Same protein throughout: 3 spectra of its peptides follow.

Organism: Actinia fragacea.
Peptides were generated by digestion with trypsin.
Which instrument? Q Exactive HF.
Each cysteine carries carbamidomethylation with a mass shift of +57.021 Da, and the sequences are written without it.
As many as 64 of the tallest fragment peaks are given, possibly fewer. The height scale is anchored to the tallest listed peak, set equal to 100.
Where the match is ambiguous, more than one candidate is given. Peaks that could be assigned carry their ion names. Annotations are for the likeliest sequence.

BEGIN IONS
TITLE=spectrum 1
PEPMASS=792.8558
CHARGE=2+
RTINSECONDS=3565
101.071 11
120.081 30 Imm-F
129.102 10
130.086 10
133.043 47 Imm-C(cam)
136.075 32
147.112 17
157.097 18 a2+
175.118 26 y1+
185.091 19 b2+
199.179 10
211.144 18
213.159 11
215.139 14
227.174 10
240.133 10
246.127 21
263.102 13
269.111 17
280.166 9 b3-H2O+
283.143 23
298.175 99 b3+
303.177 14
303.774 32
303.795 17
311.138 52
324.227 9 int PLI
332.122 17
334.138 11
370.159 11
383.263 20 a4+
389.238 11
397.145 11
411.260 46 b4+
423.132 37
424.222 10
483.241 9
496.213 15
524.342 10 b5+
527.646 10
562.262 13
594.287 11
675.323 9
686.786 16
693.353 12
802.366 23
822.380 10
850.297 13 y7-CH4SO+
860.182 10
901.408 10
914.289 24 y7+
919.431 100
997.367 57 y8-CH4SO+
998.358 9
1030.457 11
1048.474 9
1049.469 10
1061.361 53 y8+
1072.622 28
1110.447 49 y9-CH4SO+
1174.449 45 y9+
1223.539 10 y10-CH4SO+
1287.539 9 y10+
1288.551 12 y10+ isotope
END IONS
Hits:
- SPLIIFSDCDM(ox)DR, probability 99%

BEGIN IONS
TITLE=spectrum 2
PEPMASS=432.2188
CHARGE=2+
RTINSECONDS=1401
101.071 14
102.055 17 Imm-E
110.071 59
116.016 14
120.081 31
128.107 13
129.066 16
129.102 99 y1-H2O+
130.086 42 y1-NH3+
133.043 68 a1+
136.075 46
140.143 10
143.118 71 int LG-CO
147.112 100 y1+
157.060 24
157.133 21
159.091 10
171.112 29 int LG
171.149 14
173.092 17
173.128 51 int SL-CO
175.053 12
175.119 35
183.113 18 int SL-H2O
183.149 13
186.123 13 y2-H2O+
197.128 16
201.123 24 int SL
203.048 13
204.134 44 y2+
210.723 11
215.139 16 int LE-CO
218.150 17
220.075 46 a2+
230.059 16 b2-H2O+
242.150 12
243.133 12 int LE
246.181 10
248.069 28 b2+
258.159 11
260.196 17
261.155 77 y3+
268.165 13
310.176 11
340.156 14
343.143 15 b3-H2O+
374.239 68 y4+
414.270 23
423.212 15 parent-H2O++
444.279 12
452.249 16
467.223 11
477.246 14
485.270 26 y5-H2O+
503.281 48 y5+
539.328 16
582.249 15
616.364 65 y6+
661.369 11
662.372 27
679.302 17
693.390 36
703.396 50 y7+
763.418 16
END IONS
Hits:
- CSLELGGK, probability 99%

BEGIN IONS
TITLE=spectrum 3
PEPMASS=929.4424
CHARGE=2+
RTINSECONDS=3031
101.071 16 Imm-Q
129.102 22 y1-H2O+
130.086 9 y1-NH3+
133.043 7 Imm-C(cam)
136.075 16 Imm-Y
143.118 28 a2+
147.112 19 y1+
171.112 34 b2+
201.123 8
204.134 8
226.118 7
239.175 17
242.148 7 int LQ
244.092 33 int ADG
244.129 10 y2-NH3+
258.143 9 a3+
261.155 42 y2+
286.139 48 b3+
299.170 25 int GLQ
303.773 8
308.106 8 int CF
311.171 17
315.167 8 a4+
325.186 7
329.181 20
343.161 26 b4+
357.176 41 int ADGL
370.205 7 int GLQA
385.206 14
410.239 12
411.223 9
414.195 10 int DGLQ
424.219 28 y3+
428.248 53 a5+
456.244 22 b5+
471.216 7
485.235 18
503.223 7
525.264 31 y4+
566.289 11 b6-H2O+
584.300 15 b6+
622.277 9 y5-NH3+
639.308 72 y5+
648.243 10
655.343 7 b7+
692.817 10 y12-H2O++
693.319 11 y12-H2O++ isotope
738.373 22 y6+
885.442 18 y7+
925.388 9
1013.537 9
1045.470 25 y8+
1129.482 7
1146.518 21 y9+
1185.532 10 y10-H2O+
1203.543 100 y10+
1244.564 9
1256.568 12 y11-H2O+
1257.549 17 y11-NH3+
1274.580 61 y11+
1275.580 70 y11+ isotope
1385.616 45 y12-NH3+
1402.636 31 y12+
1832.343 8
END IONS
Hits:
- VADGLQAGTCFVNTYNK, probability 99%

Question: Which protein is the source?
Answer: 10-formyltetrahydrofolate dehydrogenase (LOC116305890, A0A6P8IXC6, Actinia tenebrosa).

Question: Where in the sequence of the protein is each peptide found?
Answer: CSLELGGK (694-701), SPLIIFSDCDMDR (702-714), VADGLQAGTCFVNTYNK (873-889).

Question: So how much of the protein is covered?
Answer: Coverage = 38/926 residues = 4%.